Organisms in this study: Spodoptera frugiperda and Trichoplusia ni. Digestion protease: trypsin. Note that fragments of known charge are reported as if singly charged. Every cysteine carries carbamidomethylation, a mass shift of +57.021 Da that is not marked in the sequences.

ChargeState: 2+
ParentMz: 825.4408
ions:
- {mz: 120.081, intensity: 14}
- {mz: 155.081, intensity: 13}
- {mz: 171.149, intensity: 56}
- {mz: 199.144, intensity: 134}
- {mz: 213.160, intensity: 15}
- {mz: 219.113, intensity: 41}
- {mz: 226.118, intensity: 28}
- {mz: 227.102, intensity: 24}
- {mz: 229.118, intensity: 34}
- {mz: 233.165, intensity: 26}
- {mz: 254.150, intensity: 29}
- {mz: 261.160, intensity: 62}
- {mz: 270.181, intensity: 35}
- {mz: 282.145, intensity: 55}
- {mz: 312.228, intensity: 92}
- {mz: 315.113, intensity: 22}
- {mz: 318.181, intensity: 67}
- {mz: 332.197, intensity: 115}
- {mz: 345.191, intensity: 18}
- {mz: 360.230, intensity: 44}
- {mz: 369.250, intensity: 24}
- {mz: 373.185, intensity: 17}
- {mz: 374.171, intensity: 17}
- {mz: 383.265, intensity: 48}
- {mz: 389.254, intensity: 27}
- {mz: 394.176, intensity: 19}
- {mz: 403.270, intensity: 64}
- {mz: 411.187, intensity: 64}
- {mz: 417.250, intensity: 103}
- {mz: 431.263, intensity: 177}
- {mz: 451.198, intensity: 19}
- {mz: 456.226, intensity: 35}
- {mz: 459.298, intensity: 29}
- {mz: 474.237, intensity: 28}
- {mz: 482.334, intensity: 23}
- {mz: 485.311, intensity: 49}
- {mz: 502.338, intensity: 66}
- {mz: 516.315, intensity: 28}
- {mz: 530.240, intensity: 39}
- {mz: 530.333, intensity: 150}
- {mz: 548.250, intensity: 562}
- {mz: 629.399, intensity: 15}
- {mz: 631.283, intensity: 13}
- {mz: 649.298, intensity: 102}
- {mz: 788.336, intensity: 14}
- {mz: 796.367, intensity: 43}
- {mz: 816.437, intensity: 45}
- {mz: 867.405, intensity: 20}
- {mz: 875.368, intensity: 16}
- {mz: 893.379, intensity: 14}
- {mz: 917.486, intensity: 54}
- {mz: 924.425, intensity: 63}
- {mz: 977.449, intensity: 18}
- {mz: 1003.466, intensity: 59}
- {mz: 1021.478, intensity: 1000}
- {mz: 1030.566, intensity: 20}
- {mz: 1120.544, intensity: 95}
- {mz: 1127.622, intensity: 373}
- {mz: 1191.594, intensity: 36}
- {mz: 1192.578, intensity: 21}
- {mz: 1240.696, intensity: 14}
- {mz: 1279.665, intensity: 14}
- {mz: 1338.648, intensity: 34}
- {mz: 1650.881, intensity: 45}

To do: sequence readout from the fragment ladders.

With m/z 825.4408 and charge 2+, the precursor has a neutral mass of 1648.867 Da.

Series: y; read from: C-terminus; start: water plus a proton (19.018):
y(n) 394.176: +375.158 = an unresolved gap
y(n) 451.198: +57.022 = G
y(n) 548.250: +97.052 = P
y(n) 649.298: +101.048 = T
y(n) 796.367: +147.069 = F
y(n) 867.405: +71.038 = A
y(n) 924.425: +57.020 = G
y(n) 1021.478: +97.053 = P
y(n) 1120.544: +99.066 = V
y(n) 1191.594: +71.050 = A
y(n) 1338.648: +147.054 = F
From the final y ion to the whole peptide (MH+): 311.23 = an unresolved gap

With a proton (1.007) as the starting point, the b ladder from the N-terminus reads:
b2 199.144: +198.137 = perhaps V + V
b3 312.228: +113.084 = L/I
b4 459.298: +147.070 = F
b5 530.333: +71.035 = A
b6 629.399: +99.066 = V

Result: [198.137 Da]LFAVPGAFTPG[375.158 Da], incomplete where a mass is shown. Mass does not tell L from I, so L stands for either.

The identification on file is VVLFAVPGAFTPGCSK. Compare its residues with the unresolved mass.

198.137 = VV (calculated 198.137)
375.158 = C(cam)SK (calculated 375.158)
Calculated mass 1648.865 Da; observed 1648.867 Da.

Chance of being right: 99%
Fragment assignments: Imm-F 120.081; internal PG 155.081; a2 171.149; b2 199.144; internal VL 213.160; internal FA 219.113; internal PGA 226.118; internal LF-28 233.165; internal VPG 254.150; internal LF 261.160; b3 312.228; internal PGC 315.113; internal FAV 318.181; internal LFA 332.197; internal VLF 360.230; internal PGAF 373.185; y3 394.176; internal VLFA 431.263; y4 451.198; b4 459.298; internal PGAFT 474.237; a5 502.338; y5-18 530.240; b5 530.333; y5 548.250; b6 629.399; y6-18 631.283; y6 649.298; y7 796.367; precursor-18^2 816.437; y8 867.405; y9 924.425; y10-18 1003.466; y10 1021.478; y11 1120.544; y12 1191.594; y13 1338.648